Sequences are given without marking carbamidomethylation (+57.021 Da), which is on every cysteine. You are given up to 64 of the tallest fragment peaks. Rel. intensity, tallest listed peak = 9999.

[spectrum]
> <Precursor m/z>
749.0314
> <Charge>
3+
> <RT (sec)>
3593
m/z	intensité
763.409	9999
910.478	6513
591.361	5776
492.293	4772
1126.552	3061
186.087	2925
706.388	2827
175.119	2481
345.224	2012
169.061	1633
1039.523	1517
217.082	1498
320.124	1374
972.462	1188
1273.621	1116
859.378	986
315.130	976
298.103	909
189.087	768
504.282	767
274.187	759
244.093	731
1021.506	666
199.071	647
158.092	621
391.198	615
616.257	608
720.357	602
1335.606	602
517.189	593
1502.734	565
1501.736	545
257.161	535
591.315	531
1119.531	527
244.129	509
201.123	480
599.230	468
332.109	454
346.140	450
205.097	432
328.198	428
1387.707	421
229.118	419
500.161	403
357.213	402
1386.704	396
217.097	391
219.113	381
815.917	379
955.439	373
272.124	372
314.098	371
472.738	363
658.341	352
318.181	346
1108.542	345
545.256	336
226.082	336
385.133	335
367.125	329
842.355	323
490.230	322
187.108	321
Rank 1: ANESDVKDLFSEFGDVFAVR - 99%
PTMs: none
Precursor mass error: +1.1 ppm
Source protein: RNA binding protein (VSAL_I2883, B6ENT0)
Protein's organism: Aliivibrio salmonicida
Neutral mass: 2244.072 Da
Fragment matches:
* 158.092 = a2
* 169.061 = b2-NH3
* 175.119 = y1
* 186.087 = b2
* 189.087 = internal ES-CO
* 199.071 = internal ES-H2O
* 201.123 = internal DL-CO
* 205.097 = internal FG
* 217.082 = internal ES
* 219.113 = internal FA
* 226.082 = internal NE-H2O
* 229.118 = internal DL
* 244.093 = internal NE
* 244.129 = internal KD
* 257.161 = y2-NH3
* 272.124 = internal GDV
* 274.187 = y2
* 298.103 = b3-NH3
* 314.098 = internal ESD-H2O
* 315.130 = b3
* 318.181 = internal VFA
* 320.124 = internal FGD
* 328.198 = y3-NH3
* 332.109 = internal ESD
* 345.224 = y3
* 357.213 = internal KDL
* 385.133 = b4-NH3
* 492.293 = y4
* 500.161 = b5-NH3
* 504.282 = internal KDLF
* 517.189 = b5
* 591.361 = y5
* 599.230 = b6-NH3
* 616.257 = b6
* 706.388 = y6
* 763.409 = y7
* 842.355 = b8-NH3
* 859.378 = b8
* 910.478 = y8
* 955.439 = b9-NH3
* 972.462 = b9
* 1021.506 = y9-H2O
* 1039.523 = y9
* 1108.542 = y10-H2O
* 1119.531 = b10
* 1126.552 = y10
* 1273.621 = y11
* 1335.606 = b12
* 1386.704 = y12
* 1387.707 = y12 M+1
* 1501.736 = y13
* 1502.734 = y13 M+1

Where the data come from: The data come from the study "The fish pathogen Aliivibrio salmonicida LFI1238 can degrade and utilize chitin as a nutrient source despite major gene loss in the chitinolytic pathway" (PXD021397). The sample was sourced from Aliivibrio salmonicida LFI1238. Sample details: strain: LFI1238; medium: minimal medium with 1% beta-chitin as sole carbon source; time: mid-exponential phase. The digestion used trypsin. For these measurements the instrument was Q Exactive and fragmentation was done by HCD.